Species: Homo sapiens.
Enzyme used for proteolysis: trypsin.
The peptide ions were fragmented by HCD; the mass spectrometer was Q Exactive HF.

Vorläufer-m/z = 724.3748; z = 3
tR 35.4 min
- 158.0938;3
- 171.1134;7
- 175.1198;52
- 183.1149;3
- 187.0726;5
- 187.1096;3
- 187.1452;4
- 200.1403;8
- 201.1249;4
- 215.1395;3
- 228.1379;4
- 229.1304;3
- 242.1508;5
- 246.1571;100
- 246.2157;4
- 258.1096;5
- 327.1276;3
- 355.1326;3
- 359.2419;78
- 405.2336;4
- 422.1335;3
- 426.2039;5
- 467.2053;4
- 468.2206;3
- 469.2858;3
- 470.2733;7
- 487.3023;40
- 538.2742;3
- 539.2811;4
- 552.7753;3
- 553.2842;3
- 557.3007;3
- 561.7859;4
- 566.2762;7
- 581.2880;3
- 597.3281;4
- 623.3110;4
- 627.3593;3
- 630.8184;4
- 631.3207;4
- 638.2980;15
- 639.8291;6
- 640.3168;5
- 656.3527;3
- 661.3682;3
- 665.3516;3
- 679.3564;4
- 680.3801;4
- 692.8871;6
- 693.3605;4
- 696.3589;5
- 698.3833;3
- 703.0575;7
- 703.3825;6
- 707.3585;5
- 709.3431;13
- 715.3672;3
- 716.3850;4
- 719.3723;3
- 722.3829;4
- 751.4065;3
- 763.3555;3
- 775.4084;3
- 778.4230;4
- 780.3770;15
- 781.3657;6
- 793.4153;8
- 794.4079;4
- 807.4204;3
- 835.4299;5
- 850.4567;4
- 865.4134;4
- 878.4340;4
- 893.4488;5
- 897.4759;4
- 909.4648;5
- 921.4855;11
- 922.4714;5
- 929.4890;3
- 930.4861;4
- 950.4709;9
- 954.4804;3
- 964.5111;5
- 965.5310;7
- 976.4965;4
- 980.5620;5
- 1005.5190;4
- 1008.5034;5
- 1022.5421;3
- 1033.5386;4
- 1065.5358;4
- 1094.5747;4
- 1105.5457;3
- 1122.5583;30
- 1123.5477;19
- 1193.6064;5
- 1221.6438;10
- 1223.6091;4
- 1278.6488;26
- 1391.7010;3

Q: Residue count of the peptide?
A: 23 residues.

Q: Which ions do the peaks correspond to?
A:
- y1-NH3, 158.0938
- int GL, 171.1134
- y1, 175.1198
- int GE, 187.0726
- int SV, 187.1096
- y2-NH3, 229.1304
- int QI, 242.1508
- y2, 246.1571
- b3, 258.1096
- b4-H2O, 327.1276
- y3, 359.2419
- int AAC[Trioxidation]Q, 422.1335
- b5-H2O, 426.2039
- y4-NH3, 470.2733
- y4, 487.3023
- b6-H2O, 539.2811
- b13-H2O++, 552.7753
- b6, 557.3007
- b13++, 561.7859
- b15-H2O++, 630.8184
- b15-H2O++ isotope, 631.3207
- y5, 638.2980
- b15++, 639.8291
- b7, 656.3527
- b16++, 696.3589
- y6, 709.3431
- y7-NH3, 763.3555
- b8-H2O, 775.4084
- y7, 780.3770
- b8, 793.4153
- b9, 850.4567
- y8, 893.4488
- b10, 921.4855
- y9, 950.4709
- b21-H2O++, 954.4804
- b11, 1008.5034
- b12, 1065.5358
- b13, 1122.5583
- b14, 1221.6438
- b15, 1278.6488
- b16, 1391.7010

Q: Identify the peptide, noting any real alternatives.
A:
- AGESVLVHGASGGVGLAAC[Trioxidation]QIAR	highly likely

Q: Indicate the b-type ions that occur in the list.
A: b3, b6, b7, b8, b9, b10, b11, b12, b13, b14, b15 and b16.

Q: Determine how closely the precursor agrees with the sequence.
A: Computed m/z 724.3673, giving +10.4 ppm error.

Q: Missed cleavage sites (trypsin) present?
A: No missed cleavages.

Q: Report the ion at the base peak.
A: The ion at m/z 246.1571 is y2, corresponding to the last 2 residues (AR), charge 1+.